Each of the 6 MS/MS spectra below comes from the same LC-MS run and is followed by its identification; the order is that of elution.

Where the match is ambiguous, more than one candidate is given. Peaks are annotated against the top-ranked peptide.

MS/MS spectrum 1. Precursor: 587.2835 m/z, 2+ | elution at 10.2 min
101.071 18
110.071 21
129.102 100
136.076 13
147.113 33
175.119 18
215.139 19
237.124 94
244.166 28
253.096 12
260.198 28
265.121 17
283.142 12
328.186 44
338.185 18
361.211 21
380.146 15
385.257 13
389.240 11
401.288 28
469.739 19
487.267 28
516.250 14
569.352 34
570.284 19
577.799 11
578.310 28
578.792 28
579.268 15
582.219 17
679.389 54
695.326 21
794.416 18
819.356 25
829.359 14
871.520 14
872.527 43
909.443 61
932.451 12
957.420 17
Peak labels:
- y1 +K, 147.113
- y6, 679.389
- y7 +D, 794.416
- y8 +D, 909.443
- b2 +TY, 265.121
- b3 +D, 380.146
- b7, 819.356
- y1-H2O, 129.102
- y3-NH3, 338.185
- a2, 237.124
- Imm-Q, 101.071
- Imm-H, 110.071
- Imm-Y, 136.076
Shortlist:
- TYDDPVQHAK | 99%
Mass error: +5.3 ppm | Explained intensity: 46%

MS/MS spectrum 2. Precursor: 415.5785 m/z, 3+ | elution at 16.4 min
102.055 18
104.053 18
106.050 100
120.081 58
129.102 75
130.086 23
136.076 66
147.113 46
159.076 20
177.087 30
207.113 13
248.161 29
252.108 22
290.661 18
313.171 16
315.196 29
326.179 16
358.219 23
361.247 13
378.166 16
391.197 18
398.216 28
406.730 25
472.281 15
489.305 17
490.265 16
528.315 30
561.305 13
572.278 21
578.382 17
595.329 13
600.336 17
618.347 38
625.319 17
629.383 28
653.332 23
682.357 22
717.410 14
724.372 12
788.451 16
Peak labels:
- y1 +K, 147.113
- y2 +T, 248.161
- y3 +I, 361.247
- y4 +Q, 489.305
- y5 +E, 618.347
- y6 +V, 717.410
- y7 +A, 788.451
- b5, 528.315
- y1-H2O, 129.102
- y1-NH3, 130.086
- y4-NH3, 472.281
- y5-H2O, 600.336
- b3-H2O, 326.179
- Imm-E, 102.055
Shortlist:
- TNKLAVEQITK | 99%
Mass error: +0.1 ppm | Explained intensity: 35%

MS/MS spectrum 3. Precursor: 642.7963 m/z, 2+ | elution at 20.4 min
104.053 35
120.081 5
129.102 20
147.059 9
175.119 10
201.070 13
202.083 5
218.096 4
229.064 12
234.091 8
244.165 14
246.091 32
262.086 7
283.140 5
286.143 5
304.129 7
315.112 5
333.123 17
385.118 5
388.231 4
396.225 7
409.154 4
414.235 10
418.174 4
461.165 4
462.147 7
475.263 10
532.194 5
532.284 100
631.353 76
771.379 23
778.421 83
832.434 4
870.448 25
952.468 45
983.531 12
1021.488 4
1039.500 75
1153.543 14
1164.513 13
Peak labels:
- y1 +R, 175.119
- y3 +NV, 388.231
- y4 +S, 475.263
- y5 +G, 532.284
- y6 +V, 631.353
- y7 +F, 778.421
- y8 +C[+71.0371], 952.468
- y9 +S, 1039.500
- y10 +N, 1153.543
- b2 +MN, 246.091
- b3 +S, 333.123
- y9-H2O, 1021.488
- b2-NH3, 229.064
- b3-H2O, 315.112
- a2, 218.096
- int. NS, 202.083
- int. SC[+71.0371]-CO, 234.091
- int. SC[+71.0371], 262.086
- int. SC[+71.0371]F, 409.154
- Imm-M, 104.053
- Imm-F, 120.081
Shortlist:
- MNSC[+71.0371]FVGSNVR | 90%

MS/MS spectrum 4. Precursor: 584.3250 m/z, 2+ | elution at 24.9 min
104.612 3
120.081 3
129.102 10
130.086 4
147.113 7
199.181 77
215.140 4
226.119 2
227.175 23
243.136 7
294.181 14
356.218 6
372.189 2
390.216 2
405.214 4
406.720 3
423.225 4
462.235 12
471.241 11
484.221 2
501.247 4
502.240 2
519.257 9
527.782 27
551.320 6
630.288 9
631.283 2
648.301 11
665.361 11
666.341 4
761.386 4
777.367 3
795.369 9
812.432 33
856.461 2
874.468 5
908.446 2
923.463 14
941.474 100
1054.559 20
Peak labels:
- y1 +K, 147.113
- y2 +F, 294.181
- y3 +E, 423.225
- y4 +K, 551.320
- y5 +N, 665.361
- y6 +F, 812.432
- y6++, 406.720
- y7 +E, 941.474
- y7++, 471.241
- y8 +I, 1054.559
- y8++, 527.782
- b2 +II, 227.175
- b3 +E, 356.218
- b7, 874.468
- y1-H2O, 129.102
- y1-NH3, 130.086
- y3-H2O, 405.214
- y7-H2O, 923.463
- y7-H2O++, 462.235
- b7-H2O, 856.461
- a2, 199.181
- int. IE-CO, 215.140
- int. IE, 243.136
- int. NKE, 372.189
- int. FNK, 390.216
- int. EFNK, 519.257
- Imm-F, 120.081
Shortlist:
- IIEFNKEFK | 99%
Mass error: +1.6 ppm | Explained intensity: 88%

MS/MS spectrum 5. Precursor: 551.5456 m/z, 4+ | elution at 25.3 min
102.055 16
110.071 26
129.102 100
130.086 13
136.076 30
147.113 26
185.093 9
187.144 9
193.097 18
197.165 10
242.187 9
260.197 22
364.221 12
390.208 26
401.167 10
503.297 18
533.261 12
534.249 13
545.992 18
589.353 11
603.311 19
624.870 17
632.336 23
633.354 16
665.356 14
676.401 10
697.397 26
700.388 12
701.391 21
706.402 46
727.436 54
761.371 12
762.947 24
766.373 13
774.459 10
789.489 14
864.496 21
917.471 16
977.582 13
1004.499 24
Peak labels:
- y3 +NTR, 390.208
- y4 +I, 503.297
- y5 +E, 632.336
- y6 +E, 761.371
- b2 +KL, 242.187
- b12++, 665.356
- Imm-E, 102.055
Shortlist:
- KLNSINSLSKDEIEEINTR | 90%
Mass error: +1.9 ppm | Explained intensity: 15%
Looks chimeric with: KLYATVIHPQIEIK (3+), giving y1 147.113, y2 260.197, b6 676.401, y6 727.436, b7 789.489, y7 864.496, y8 977.582

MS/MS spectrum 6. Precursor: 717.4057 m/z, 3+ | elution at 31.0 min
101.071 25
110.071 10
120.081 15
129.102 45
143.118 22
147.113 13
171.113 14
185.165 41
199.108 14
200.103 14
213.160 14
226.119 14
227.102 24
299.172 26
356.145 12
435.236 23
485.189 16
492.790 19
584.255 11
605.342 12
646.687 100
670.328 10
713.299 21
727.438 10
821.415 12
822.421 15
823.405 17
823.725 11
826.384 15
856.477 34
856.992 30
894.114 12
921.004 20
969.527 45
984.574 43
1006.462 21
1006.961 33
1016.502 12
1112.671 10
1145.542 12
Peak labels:
- y1 +K, 147.113
- y9, 984.574
- y9++, 492.790
- y10 +K, 1112.671
- y13++ +VEI, 727.438
- y15++ +EE, 856.477
- y16++ +E, 921.004
- y17++ +P, 969.527
- y17+++, 646.687
- b2 +LV, 213.160
- y1-H2O, 129.102
- a2, 185.165
- int. PEE, 356.145
- int. PEEE, 485.189
- int. PEEEV, 584.255
- int. PEEEVE, 713.299
- Imm-Q, 101.071
Shortlist:
- LVPEEEVEIKPQISGIIEK | 90%
Mass error: +3.3 ppm | Explained intensity: 55%
Looks chimeric with: VAQVVNNKPDFEFMVEGHTDAVPYR (4+), giving b2 171.113, b3 299.172, y3 435.236, y5 605.342, y7 821.415

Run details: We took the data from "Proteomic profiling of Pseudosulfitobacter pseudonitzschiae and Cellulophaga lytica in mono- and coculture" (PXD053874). Species listed for the study: Cellulophaga lytica and Pseudosulfitobacter pseudonitzschiae. Sample conditions: material: cells from agar colonies; medium: RMAR agar (1.2% agar). Proteolytic enzyme: trypsin. For these measurements the instrument was Orbitrap Exploris 480 and fragmentation was done by HCD.